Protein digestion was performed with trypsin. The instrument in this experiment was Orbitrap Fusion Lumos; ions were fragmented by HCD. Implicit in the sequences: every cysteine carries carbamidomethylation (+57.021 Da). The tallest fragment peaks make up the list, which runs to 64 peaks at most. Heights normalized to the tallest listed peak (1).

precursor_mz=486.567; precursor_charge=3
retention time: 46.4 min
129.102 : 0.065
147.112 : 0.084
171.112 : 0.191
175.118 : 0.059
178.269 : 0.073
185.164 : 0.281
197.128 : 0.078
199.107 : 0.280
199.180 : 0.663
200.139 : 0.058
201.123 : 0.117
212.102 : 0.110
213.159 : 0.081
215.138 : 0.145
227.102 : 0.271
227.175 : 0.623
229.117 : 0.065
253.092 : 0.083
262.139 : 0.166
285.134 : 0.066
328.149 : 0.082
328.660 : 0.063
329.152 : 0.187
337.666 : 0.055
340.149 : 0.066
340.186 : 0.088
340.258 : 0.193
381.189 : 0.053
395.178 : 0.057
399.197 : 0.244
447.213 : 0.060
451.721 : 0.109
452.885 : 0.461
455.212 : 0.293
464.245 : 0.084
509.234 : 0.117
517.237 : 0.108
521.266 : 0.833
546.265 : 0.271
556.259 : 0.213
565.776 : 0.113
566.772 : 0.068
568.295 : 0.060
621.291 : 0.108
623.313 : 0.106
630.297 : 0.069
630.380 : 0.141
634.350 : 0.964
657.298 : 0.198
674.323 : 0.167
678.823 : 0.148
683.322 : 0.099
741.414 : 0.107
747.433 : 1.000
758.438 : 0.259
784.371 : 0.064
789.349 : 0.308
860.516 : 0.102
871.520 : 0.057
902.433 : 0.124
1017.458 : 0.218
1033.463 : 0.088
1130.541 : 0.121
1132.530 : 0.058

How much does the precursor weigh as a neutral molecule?
1456.679 Da [(m/z − 1.00728) × 3].

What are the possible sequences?
TPELDLDQFHDK, probability 99%

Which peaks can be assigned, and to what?
y1 = 147.112 | y2 = 262.139 | y3 = 399.197 | y4 = 546.265 | y5 = 674.323 | y5^2+ = 337.666 | y6 = 789.349 | y6^2+ = 395.178 | y7 = 902.433 | y7^2+ = 451.721 | y8 = 1017.458 | y8^2+ = 509.234 | y9 = 1130.541 | y9^2+ = 565.776 | y10^2+ = 630.297 | y11^2+ = 678.823 | y11^3+ = 452.885 | b2 = 199.107 | b3 = 328.149 | b5 = 556.259 | b7 = 784.371 | y1-H2O = 129.102 | y3-H2O = 381.189 | y5-NH3 = 657.298 | y5-H2O^2+ = 328.660 | y5-NH3^2+ = 329.152 | y10-H2O^2+ = 621.291 | a2 = 171.112 | internal PEL = 340.186 | internal PELD = 455.212 | internal PELDL = 568.295 | internal PELDLD = 683.322
Further peaks fit a co-eluting peptide: LLIIGTTSR [z=2] - y1 = 175.118 | b2 = 227.175 | b3 = 340.258 | y4 = 464.245 | y5 = 521.266 | y6 = 634.350 | y7 = 747.433 | y8 = 860.516